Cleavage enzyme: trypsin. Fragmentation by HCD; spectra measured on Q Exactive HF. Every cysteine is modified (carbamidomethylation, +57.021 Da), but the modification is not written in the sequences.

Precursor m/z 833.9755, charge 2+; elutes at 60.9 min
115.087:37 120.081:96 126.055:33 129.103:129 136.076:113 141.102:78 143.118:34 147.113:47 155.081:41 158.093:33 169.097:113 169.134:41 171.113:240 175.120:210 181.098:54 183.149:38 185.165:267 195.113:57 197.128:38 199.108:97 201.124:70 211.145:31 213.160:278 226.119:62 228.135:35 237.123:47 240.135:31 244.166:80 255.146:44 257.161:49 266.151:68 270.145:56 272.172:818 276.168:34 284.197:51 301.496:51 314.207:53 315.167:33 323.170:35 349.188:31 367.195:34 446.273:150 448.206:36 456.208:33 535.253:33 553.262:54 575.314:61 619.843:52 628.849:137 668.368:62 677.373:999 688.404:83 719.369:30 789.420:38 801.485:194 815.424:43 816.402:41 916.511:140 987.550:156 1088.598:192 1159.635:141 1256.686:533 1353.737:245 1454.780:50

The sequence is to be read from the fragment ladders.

The precursor at m/z 833.9755, charge 2+, has a neutral mass of 1665.936 Da.

y ladder from the C-terminus, baseline water + proton = 19.018:
y1 175.120: +156.102 = R
y2 276.168: +101.048 = T
y4 446.273: +170.105 = a gap, perhaps A + V, or G + L/I
y5 575.314: +129.041 = E
y6 688.404: +113.090 = L/I
y7 801.485: +113.081 = L/I
y8 916.511: +115.026 = D
y9 987.550: +71.039 = A
y10 1088.598: +101.048 = T
y11 1159.635: +71.037 = A
y12 1256.686: +97.051 = P
y13 1353.737: +97.051 = P
y14 1454.780: +101.043 = T
Beyond the last y ion, up to the whole peptide (MH+): 212.16 = a gap, perhaps L/I + V

The b series goes from the N-terminus, and its starting value is a proton (1.007):
b2 213.160: +212.153 = a gap, perhaps L/I + V
b3 314.207: +101.047 = T

Together the steps give [212.153]TPPATADLLE[170.105]TR, with each open stretch written as its mass. Mass does not tell L from I, so L stands for either.

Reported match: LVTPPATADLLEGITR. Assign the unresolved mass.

212.153 Da is LV, whose residues add up to 212.152.
170.105 Da is GI, whose residues add up to 170.106.
The whole peptide comes to 1665.930 Da, against 1665.936 measured.

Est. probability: 99%
Peaks accounted for:
* 175.120 = y1
* 276.168 = y2
* 446.273 = y4
* 575.314 = y5
* 688.404 = y6
* 801.485 = y7
* 916.511 = y8
* 987.550 = y9
* 1088.598 = y10
* 1159.635 = y11
* 1256.686 = y12
* 628.849 = y12^2
* 1353.737 = y13
* 677.373 = y13^2
* 1454.780 = y14
* 213.160 = b2
* 314.207 = b3
* 158.093 = y1-NH3
* 619.843 = y12-H2O^2
* 668.368 = y13-H2O^2
* 185.165 = a2
* 141.102 = PA-CO internal
* 143.118 = GI-CO internal
* 169.097 = PA internal
* 171.113 = GI internal
* 181.098 = TP-H2O internal
* 195.113 = PP internal
* 199.108 = TP internal
* 201.124 = VT internal
* 266.151 = PPA internal
* 270.145 = PAT internal
* 367.195 = TPPA internal
* 456.208 = PATAD internal
* 553.262 = PPATAD internal